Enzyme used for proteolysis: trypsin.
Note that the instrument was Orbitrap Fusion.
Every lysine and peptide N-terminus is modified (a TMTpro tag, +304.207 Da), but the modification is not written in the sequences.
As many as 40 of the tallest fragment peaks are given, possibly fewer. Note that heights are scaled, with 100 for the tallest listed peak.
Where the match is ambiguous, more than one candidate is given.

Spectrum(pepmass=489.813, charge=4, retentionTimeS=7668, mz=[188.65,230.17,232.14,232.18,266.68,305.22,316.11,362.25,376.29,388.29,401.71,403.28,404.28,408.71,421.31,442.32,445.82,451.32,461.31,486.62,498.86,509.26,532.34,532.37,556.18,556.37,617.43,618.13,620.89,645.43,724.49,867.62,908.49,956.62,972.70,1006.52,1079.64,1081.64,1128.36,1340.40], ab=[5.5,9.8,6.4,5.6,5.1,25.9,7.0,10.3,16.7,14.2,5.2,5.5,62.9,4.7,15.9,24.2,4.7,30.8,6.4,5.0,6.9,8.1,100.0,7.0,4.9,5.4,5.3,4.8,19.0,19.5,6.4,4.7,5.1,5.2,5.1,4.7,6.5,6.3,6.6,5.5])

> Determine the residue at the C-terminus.
Lysine [K].

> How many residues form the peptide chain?
The peptide has 9 residues.

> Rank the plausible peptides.
#1 VQLAEDLKK: 0.99

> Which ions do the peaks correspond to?
- b2, 532.34
- b1, 404.28
- y1, 451.32
- intact tag, 305.22
- y2++, 442.32
- b3, 645.43
- y5++, 620.89
- a1, 376.29
- internal AED, 316.11
- y3++, 498.86
- y4++, 556.37
- a3, 617.43